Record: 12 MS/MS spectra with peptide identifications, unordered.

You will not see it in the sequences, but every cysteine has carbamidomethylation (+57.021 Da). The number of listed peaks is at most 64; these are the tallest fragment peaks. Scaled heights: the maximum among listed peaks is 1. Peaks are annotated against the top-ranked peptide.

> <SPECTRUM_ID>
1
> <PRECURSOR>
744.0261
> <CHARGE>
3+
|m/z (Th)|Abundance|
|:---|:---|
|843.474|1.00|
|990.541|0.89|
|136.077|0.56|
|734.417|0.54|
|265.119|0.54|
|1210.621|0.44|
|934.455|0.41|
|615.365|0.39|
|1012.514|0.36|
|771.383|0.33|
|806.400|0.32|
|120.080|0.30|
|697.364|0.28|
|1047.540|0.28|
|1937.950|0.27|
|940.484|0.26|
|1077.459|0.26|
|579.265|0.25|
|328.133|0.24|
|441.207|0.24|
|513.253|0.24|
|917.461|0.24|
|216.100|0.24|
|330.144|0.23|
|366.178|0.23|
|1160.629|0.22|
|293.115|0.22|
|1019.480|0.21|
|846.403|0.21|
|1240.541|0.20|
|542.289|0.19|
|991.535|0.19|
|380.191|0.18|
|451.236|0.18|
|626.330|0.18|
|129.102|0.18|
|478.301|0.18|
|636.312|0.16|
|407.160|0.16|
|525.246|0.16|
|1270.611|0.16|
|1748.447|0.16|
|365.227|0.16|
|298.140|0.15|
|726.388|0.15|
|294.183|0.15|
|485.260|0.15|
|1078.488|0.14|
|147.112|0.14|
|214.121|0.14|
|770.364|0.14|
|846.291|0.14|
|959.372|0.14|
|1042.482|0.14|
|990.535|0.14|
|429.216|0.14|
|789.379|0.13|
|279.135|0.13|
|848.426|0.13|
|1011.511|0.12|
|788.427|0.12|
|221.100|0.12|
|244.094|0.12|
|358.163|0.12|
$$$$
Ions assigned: 120.08 = immonium F | 129.10 = y1-H2O | 136.08 = immonium Y | 147.11 = y1 | 265.12 = a2 | 293.12 = b2 | 294.18 = y2 | 366.18 = VEH internal | 380.19 = EHL internal | 407.16 = b3 | 478.30 = y4 | 615.37 = y5 | 726.39 = y6-H2O | 843.47 = y7 | 990.54 = y8 | 1042.48 = b18²⁺ | 1077.46 = b10 | 1210.62 = y10 | 1240.54 = b11 | 1937.95 = y17
Candidate: YENEKNNGAGYFVEHLAFK
Estimated confidence: 99%

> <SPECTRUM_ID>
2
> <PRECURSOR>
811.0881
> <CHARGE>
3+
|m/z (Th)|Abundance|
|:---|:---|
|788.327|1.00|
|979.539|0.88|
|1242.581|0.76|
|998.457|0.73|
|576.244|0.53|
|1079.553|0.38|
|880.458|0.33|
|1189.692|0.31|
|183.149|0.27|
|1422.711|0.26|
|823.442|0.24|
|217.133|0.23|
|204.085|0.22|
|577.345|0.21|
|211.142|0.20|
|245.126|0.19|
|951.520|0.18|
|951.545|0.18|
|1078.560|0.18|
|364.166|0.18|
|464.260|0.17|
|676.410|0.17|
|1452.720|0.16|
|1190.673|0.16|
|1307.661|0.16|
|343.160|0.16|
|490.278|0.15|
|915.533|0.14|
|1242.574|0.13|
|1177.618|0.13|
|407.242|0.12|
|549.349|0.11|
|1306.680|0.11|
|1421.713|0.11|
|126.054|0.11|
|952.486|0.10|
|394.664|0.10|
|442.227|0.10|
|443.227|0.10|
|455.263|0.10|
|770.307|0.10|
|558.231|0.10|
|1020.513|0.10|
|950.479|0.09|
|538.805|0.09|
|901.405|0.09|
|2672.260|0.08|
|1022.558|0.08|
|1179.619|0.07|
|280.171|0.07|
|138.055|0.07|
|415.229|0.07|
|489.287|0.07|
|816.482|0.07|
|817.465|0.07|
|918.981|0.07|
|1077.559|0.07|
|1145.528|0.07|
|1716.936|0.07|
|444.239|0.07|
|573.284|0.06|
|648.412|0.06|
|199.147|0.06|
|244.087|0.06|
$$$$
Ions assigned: 183.15 = PI-CO internal | 211.14 = PI internal | 217.13 = PF-CO internal | 245.13 = PF internal | 280.17 = b6-H2O²⁺ | 364.17 = y3 | 394.66 = y7²⁺ | 407.24 = b4 | 455.26 = PIPF internal | 464.26 = b5 | 490.28 = b10²⁺ | 538.81 = b11²⁺ | 549.35 = a6 | 558.23 = y5-H2O | 576.24 = y5 | 577.35 = b6 | 676.41 = b7 | 770.31 = y7-H2O | 788.33 = y7 | 823.44 = b8 | 880.46 = b9 | 901.41 = y8 | 951.55 = a10 | 979.54 = b10 | 998.46 = y9 | 1145.53 = y10 | 1189.69 = b12 | 1242.58 = y11 | 1452.72 = y13
Candidate: AVVHGIVM[Oxidation]GVPIPFPIPDPDGCK
Estimated confidence: 99%

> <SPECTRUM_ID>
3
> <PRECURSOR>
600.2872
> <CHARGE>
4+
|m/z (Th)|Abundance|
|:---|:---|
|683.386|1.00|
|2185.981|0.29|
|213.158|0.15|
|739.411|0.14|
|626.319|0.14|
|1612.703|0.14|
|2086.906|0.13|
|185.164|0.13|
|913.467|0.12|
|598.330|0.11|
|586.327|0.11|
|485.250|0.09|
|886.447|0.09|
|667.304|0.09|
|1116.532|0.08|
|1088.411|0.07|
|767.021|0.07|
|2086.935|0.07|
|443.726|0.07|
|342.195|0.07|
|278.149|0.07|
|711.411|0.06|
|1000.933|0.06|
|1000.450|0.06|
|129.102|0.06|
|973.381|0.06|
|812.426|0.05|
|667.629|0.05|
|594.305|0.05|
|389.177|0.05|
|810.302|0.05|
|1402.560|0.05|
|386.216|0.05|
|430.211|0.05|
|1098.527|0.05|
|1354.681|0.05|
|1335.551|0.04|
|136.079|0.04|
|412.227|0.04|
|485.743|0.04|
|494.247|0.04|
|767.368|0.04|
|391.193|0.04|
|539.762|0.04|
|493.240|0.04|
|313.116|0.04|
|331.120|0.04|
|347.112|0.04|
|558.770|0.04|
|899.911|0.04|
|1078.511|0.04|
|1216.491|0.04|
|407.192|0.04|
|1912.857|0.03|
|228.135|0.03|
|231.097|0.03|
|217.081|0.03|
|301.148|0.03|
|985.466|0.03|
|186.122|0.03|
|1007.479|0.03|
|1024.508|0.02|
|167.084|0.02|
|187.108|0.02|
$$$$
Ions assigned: 129.10 = y1-H2O | 185.16 = a2 | 213.16 = b2 | 278.15 = y2 | 301.15 = DGK internal | 407.19 = y3 | 667.30 = y17³⁺ | 767.02 = y20³⁺ | 810.30 = y6 | 973.38 = y7 | 1000.45 = y17²⁺ | 1088.41 = y8 | 1216.49 = y9 | 1402.56 = y11 | 1612.70 = y13 | 1912.86 = y16 | 2086.91 = y18 | 2185.98 = y19
Candidate: VLVSSDGKPLADKDYCNEEMK
Estimated confidence: 99%

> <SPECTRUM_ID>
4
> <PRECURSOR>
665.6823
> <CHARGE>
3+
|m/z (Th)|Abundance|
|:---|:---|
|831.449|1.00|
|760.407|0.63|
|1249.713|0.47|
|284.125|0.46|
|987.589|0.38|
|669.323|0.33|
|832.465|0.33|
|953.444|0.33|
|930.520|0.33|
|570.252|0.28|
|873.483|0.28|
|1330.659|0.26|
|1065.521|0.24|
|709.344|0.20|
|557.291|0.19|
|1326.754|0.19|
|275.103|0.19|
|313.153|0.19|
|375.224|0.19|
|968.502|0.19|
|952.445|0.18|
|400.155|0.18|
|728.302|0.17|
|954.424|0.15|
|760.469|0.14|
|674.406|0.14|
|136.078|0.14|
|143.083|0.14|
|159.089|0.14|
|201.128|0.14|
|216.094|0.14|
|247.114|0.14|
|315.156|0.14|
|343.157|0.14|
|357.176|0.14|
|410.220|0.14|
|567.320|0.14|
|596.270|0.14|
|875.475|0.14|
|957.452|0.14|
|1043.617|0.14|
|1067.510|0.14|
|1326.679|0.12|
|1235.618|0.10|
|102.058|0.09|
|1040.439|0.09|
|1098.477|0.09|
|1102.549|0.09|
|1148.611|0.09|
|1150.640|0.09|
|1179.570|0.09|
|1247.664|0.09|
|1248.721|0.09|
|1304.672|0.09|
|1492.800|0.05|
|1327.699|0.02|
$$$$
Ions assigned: 143.08 = b2 | 284.13 = PGE internal | 313.15 = PSQ internal | 357.18 = b4 | 375.22 = y3 | 557.29 = y5-NH3 | 596.27 = PSQPGE internal | 669.32 = b7 | 760.41 = y7 | 831.45 = y8 | 930.52 = y9 | 952.45 = b10 | 1043.62 = y10 | 1065.52 = b11 | 1235.62 = b13 | 1304.67 = b14-H2O
Candidate: AAVDPSQPGELVASVQAVEK
Estimated confidence: 90%

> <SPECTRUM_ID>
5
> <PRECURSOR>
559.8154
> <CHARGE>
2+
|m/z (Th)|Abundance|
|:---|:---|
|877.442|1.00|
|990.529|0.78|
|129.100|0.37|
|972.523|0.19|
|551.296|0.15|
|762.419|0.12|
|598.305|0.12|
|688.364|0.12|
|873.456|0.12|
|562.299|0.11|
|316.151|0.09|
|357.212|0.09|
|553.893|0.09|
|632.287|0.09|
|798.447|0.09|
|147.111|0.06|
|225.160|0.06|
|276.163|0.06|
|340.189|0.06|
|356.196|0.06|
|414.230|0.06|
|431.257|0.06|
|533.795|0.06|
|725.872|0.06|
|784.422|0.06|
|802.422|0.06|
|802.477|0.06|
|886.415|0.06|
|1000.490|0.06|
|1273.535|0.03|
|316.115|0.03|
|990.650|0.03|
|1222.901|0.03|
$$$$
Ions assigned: 129.10 = y1-H2O | 147.11 = y1 | 225.16 = b2-NH3 | 316.15 = IDS internal | 340.19 = b3-NH3 | 357.21 = b3 | 414.23 = y4-NH3 | 431.26 = y4 | 551.30 = precursor-NH3²⁺ | 562.30 = y5 | 688.36 = b6 | 762.42 = y7 | 802.42 = b7 | 873.46 = b8 | 877.44 = y8 | 972.52 = b9 | 990.53 = y9
Candidate: KIDSLMNAVK
Estimated confidence: 99%

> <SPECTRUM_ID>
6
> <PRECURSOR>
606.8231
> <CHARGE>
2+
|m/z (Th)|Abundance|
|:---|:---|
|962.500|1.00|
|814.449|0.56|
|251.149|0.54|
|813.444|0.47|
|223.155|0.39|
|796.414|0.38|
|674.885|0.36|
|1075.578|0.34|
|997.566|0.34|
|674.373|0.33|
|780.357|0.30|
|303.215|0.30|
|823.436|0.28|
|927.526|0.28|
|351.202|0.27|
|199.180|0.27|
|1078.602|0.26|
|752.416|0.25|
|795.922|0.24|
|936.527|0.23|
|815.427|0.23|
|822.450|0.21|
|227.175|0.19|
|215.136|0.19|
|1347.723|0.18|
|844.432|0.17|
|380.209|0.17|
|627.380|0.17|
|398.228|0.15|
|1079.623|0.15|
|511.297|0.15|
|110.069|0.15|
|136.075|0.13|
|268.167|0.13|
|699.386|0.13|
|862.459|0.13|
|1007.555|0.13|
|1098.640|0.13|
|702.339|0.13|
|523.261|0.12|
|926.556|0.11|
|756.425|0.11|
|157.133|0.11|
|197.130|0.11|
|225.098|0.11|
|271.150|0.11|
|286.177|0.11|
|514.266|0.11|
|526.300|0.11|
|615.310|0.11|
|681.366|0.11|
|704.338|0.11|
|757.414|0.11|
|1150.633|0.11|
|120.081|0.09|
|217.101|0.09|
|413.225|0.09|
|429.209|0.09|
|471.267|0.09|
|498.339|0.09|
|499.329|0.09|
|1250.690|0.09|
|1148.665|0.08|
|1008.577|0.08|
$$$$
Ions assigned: 110.07 = immonium H | 120.08 = immonium F | 136.08 = immonium Y | 223.16 = a2 | 251.15 = b2 | 351.20 = y3 | 380.21 = b3-H2O | 511.30 = b4 | 514.27 = y4 | 615.31 = y5 | 681.37 = b6-H2O | 699.39 = b6 | 702.34 = y6 | 815.43 = y7 | 844.43 = b7-H2O | 962.50 = y8 | 1075.58 = y9
Candidate: HLFLSTYFGK
Estimated confidence: 99%

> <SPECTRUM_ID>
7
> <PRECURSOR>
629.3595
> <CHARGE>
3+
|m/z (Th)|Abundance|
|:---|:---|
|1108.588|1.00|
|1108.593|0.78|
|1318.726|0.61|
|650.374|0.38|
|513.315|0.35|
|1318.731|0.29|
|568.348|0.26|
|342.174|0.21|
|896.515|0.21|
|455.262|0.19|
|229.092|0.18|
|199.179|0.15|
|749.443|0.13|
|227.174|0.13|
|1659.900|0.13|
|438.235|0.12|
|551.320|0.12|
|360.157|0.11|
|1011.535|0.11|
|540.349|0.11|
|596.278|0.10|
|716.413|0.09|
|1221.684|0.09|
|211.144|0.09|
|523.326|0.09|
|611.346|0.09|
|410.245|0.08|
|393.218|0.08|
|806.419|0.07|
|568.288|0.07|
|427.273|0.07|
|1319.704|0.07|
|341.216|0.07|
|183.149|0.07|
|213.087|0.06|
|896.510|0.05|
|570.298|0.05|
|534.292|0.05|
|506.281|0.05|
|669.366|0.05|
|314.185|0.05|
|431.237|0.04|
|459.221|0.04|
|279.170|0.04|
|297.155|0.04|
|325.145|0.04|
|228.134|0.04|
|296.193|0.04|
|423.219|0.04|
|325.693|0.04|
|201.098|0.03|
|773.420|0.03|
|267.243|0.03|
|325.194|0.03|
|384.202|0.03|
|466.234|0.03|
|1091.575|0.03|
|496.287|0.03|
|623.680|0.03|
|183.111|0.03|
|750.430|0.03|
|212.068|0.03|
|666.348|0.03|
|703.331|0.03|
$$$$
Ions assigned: 183.15 = LP-CO internal | 199.18 = a2 | 201.10 = NN-CO internal | 211.14 = LP internal | 213.09 = PD internal | 227.17 = b2 | 228.13 = LN internal | 229.09 = NN internal | 325.69 = y5²⁺ | 341.22 = b3 | 360.16 = PDF internal | 384.20 = FVH internal | 438.24 = b4-NH3 | 455.26 = b4 | 459.22 = PDFV internal | 496.29 = y4-NH3 | 506.28 = y8²⁺ | 513.32 = y4 | 540.35 = a5 | 551.32 = b5-NH3 | 568.35 = b5 | 611.35 = y10²⁺ | 623.68 = precursor-NH3³⁺ | 650.37 = y5 | 669.37 = PLPDFV internal | 716.41 = y12²⁺ | 749.44 = y6 | 773.42 = y13²⁺ | 896.51 = y7 | 1011.54 = y8 | 1091.58 = y9-NH3 | 1108.59 = y9 | 1221.68 = y10 | 1318.73 = y11 | 1659.90 = y14
Candidate: LLNNLPLPDFVHPQLR
Estimated confidence: 99%

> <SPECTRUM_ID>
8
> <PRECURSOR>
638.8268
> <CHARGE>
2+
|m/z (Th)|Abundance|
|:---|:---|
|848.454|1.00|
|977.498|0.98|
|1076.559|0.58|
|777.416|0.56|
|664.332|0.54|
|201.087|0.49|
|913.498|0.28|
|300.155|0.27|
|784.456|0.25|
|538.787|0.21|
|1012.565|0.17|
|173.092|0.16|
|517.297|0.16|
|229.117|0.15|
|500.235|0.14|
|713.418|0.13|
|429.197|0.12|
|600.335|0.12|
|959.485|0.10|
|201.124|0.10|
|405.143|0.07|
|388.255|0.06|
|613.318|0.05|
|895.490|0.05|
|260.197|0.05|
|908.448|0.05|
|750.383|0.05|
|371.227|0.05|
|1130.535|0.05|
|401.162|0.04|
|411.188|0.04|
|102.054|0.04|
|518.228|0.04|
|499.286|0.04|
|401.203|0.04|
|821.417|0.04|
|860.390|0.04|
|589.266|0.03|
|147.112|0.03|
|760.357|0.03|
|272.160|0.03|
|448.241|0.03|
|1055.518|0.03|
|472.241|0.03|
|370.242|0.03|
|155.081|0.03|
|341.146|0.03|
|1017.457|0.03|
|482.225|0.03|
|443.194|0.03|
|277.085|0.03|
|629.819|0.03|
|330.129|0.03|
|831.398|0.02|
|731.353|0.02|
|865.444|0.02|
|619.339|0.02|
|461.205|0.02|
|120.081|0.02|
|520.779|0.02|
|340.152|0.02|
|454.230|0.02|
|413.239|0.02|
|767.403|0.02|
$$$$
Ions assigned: 102.05 = immonium E | 147.11 = y1 | 173.09 = a2 | 201.09 = b2 | 201.12 = EV-CO internal | 229.12 = EV internal | 260.20 = y2 | 272.16 = a3 | 277.09 = M[Oxidation]E internal | 300.16 = b3 | 370.24 = y3-H2O | 371.23 = y3-NH3 | 388.26 = y3 | 401.20 = a4 | 405.14 = M[Oxidation]EQ internal | 411.19 = b4-H2O | 413.24 = VEAI internal | 429.20 = b4 | 461.21 = EAIM[Oxidation] internal | 472.24 = a5 | 482.23 = b5-H2O | 499.29 = y4-H2O | 500.24 = b5 | 517.30 = y4 | 518.23 = IM[Oxidation]EQ internal | 538.79 = y9²⁺ | 600.34 = y5-CH4SO | 613.32 = b6 | 629.82 = precursor-H2O²⁺ | 664.33 = y5 | 713.42 = y6-CH4SO | 760.36 = b7 | 777.42 = y6 | 784.46 = y7-CH4SO | 848.45 = y7 | 913.50 = y8-CH4SO | 959.49 = y8-H2O | 977.50 = y8 | 1012.57 = y9-CH4SO | 1017.46 = b9 | 1076.56 = y9 | 1130.54 = b10
Candidate: AEVEAIM[Oxidation]EQLK
Estimated confidence: 99%

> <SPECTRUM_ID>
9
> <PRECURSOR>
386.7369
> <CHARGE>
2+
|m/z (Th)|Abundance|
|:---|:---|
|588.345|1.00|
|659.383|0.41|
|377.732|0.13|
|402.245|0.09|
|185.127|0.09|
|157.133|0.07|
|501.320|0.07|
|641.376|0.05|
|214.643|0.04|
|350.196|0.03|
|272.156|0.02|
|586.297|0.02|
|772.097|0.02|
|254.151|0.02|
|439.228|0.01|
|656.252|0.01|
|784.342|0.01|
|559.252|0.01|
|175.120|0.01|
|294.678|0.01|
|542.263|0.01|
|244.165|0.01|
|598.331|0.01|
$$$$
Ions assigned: 157.13 = a2 | 175.12 = y1 | 185.13 = b2 | 244.17 = a3 | 254.15 = b3-H2O | 272.16 = b3 | 294.68 = y5²⁺ | 377.73 = precursor-H2O²⁺ | 402.25 = y3 | 501.32 = y4 | 588.35 = y5 | 641.38 = y6-H2O | 659.38 = y6
Candidate: LASVNLR
Estimated confidence: 99%

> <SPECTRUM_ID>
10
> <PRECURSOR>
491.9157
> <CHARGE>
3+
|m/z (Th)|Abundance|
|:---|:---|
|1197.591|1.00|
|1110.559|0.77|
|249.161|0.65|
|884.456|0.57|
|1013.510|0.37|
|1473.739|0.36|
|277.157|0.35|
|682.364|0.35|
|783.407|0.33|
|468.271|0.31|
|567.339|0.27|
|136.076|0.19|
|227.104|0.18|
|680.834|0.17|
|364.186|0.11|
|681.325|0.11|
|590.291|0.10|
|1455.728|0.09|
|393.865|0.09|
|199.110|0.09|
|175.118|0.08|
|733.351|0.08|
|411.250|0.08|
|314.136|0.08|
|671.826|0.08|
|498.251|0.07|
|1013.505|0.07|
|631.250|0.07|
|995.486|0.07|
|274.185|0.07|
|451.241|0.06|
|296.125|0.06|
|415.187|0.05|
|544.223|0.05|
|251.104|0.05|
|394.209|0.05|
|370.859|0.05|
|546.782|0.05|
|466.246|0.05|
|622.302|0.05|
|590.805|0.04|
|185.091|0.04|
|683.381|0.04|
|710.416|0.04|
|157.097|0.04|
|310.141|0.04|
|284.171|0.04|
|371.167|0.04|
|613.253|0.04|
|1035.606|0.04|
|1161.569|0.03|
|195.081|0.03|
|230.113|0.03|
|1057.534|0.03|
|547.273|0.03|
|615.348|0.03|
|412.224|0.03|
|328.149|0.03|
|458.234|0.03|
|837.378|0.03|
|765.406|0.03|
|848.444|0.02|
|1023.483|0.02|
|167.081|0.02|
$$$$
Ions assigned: 136.08 = immonium Y | 157.10 = VG internal | 167.08 = SP-H2O internal | 175.12 = y1 | 185.09 = SP internal | 199.11 = PE-CO internal | 227.10 = PE internal | 249.16 = a2 | 251.10 = YS internal | 274.19 = y2 | 277.16 = b2 | 284.17 = y5²⁺ | 296.13 = SPE-H2O internal | 310.14 = PET-H2O internal | 314.14 = SPE internal | 328.15 = PET internal | 364.19 = b3 | 370.86 = y10³⁺ | 411.25 = y3 | 415.19 = SPET internal | 451.24 = y4-NH3 | 468.27 = y4 | 498.25 = y9-H2O²⁺ | 544.22 = PETTD internal | 546.78 = y10-H2O²⁺ | 547.27 = y10-NH3²⁺ | 567.34 = y5 | 590.29 = b5 | 671.83 = y12-H2O²⁺ | 680.83 = y12²⁺ | 682.36 = y6 | 765.41 = y7-H2O | 783.41 = y7 | 884.46 = y8 | 995.49 = y9-H2O | 1013.51 = y9 | 1110.56 = y10 | 1197.59 = y11 | 1473.74 = precursor
Candidate: IYSPETTDVGHVR
Estimated confidence: 99%

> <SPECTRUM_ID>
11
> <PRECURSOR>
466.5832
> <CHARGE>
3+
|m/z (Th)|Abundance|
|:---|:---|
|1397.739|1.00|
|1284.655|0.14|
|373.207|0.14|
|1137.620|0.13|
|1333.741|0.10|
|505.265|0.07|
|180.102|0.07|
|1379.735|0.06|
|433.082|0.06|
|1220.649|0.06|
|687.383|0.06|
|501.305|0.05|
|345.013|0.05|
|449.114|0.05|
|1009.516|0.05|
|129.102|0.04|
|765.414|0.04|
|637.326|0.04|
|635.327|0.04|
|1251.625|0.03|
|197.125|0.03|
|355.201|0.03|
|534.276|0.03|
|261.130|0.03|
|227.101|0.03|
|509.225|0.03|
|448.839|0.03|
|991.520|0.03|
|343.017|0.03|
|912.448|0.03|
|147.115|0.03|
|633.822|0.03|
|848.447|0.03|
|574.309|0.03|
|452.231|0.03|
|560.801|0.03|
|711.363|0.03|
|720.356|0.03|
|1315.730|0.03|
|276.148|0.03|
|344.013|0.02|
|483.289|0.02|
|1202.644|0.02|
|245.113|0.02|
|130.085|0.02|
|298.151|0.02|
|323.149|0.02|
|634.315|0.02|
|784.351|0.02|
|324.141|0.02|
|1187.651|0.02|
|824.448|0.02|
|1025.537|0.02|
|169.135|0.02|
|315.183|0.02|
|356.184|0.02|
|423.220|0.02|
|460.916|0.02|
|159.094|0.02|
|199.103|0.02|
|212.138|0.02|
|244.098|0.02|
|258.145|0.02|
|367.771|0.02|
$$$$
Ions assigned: 129.10 = y1-H2O | 130.09 = y1-NH3 | 147.12 = y1 | 159.09 = immonium W | 258.15 = y2-H2O | 261.13 = b2 | 323.15 = GQH internal | 355.20 = y3-H2O | 356.18 = b6²⁺ | 373.21 = y3 | 460.92 = precursor-NH3³⁺ | 483.29 = y4-H2O | 501.31 = y4 | 505.27 = y8²⁺ | 509.23 = GQHW internal | 560.80 = y9-NH3²⁺ | 574.31 = b5 | 633.82 = y10-H2O²⁺ | 634.32 = y10-NH3²⁺ | 687.38 = y5 | 711.36 = b6 | 824.45 = y6 | 991.52 = y8-H2O | 1009.52 = y8 | 1025.54 = b8 | 1137.62 = y9 | 1220.65 = y10-CH4SO | 1251.63 = b10 | 1284.66 = y10 | 1397.74 = precursor
Candidate: IM[Oxidation]KGQHWKPEK
Estimated confidence: 99%

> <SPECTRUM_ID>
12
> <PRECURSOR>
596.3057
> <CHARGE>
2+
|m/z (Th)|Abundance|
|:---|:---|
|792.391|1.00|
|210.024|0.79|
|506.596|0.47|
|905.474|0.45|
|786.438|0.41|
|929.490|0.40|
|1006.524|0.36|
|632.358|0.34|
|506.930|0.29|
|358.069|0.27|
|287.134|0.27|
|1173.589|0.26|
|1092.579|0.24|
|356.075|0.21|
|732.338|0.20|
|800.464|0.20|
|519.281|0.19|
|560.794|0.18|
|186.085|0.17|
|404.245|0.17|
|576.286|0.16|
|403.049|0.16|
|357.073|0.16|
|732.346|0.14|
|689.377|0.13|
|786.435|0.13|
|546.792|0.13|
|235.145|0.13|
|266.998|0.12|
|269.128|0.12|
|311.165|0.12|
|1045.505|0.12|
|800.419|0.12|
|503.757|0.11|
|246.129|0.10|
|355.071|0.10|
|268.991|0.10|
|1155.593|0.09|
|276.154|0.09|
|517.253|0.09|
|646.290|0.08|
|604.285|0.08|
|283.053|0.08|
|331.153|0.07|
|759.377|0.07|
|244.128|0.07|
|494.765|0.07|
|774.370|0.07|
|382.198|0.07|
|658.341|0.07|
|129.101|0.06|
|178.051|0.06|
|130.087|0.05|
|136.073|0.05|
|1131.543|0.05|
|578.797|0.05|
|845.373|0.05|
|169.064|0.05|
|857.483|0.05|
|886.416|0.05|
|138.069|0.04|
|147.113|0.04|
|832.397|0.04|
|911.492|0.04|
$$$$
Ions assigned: 129.10 = y1-H2O | 130.09 = y1-NH3 | 147.11 = y1 | 169.06 = b2-NH3 | 186.09 = b2 | 269.13 = b3-H2O | 276.15 = y2 | 287.13 = b3 | 404.25 = y3 | 494.77 = y8-H2O²⁺ | 503.76 = y8²⁺ | 519.28 = y4 | 560.79 = y9²⁺ | 632.36 = y5 | 774.37 = y6-H2O | 792.39 = y6 | 905.47 = y7 | 1006.52 = y8 | 1045.51 = b9
Candidate: ANTLCIDKEK
Estimated confidence: 99%

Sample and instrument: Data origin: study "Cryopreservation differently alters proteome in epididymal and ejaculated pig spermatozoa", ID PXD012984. The sample was taken from Sus scrofa domesticus. Recorded for this sample: material: spermatozoa. Enzyme used for proteolysis: trypsin. The mass spectrometer was TripleTOF 5600.